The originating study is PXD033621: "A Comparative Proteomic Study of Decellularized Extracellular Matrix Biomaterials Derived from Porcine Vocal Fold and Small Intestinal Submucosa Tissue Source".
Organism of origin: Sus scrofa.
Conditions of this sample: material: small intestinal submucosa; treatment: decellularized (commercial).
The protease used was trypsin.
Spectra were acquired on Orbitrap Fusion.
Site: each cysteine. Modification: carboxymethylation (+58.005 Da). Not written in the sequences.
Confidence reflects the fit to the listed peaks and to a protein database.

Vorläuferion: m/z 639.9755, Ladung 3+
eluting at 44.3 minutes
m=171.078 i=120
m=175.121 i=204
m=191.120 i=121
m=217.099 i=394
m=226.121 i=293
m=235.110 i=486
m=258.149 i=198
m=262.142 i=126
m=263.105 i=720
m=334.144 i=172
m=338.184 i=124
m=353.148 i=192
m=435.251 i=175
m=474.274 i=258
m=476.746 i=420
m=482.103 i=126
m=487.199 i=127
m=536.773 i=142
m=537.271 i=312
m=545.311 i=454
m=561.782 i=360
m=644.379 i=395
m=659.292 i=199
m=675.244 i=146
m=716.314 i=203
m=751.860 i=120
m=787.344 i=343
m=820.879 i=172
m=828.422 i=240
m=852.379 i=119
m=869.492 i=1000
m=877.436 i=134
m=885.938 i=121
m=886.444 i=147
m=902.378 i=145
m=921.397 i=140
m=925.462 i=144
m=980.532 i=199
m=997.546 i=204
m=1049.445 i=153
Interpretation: FDATSM[+15.9949]H[+15.9949]VQPQVAAQQK - 70%
Observed mass: 1916.905 Da
Fragment ions: 474.274 [y4], 545.311 [y5], 644.379 [y6], 869.492 [y8], 435.251 [y8^2], 997.546 [y9], 828.422 [y15^2], 885.938 [y16^2], 263.105 [b2], 334.144 [b3], 921.397 [b8], 1049.445 [b9], 258.149 [y2-NH3], 980.532 [y9-NH3], 235.110 [a2], 226.121 [QP internal], 487.199 [SM[+15.9949]H[+15.9949]V internal], 886.444 [y16^2 M+1]